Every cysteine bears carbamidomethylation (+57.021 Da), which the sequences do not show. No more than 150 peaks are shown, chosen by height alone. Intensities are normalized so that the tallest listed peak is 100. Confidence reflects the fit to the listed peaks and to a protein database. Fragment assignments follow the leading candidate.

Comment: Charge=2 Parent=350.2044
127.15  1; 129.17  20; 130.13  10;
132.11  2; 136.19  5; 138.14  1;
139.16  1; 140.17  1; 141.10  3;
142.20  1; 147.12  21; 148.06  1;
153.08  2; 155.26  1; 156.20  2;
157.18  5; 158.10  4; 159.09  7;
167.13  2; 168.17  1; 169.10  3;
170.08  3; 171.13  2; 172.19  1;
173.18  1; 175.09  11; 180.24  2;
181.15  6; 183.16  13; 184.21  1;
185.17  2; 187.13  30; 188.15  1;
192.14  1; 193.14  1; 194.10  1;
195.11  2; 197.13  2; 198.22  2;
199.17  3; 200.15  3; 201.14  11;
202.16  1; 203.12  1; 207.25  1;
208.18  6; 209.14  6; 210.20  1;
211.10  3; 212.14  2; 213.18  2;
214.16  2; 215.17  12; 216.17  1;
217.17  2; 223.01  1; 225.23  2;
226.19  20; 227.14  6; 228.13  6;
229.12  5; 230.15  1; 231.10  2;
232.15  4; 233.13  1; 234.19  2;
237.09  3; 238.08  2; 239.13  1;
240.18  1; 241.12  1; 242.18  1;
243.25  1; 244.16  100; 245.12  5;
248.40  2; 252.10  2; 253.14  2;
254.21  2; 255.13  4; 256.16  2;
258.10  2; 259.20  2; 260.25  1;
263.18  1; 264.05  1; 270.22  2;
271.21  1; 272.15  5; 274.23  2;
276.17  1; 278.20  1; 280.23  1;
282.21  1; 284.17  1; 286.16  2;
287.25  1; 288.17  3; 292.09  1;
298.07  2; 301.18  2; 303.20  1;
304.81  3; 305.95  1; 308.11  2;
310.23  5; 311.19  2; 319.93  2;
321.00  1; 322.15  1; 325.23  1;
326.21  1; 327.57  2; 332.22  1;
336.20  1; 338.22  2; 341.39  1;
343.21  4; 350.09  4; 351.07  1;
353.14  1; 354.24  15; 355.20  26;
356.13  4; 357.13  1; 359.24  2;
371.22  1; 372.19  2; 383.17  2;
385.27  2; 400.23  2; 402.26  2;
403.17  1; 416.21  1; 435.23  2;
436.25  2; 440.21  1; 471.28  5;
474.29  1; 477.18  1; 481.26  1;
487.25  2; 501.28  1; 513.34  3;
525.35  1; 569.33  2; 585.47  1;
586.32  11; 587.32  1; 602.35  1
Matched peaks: 147.12 = y1; 244.16 = y2; 513.34 = y5; 187.13 = b2; 355.20 = b4; 129.17 = y1-18; 226.19 = y2-18; 169.10 = b2-18; 159.09 = a2; 356.13 = b4 M+1
Best candidate: VSPATPK, probability 0.55; IGGDLPK, probability 0.10
More than one sequence is compatible with the scan.
Measured neutral mass: 698.394 Da

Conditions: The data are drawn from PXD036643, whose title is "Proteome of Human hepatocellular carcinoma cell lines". The sample was taken from Homo sapiens. Experimental condition: run type: fraction series; strain: HCCLM3; material: cultured cells; health: hepatocellular carcinoma; medium: DMEM with 10% fetal bovine serum; extract: whole-cell lysate tryptic peptides, high-pH reversed-phase fractionated; fraction: 1. enzyme=trypsin. Spectra were acquired by HCD fragmentation; the instrument was Q Exactive HF. Expect fragment mass errors of up to 0.5 m/z.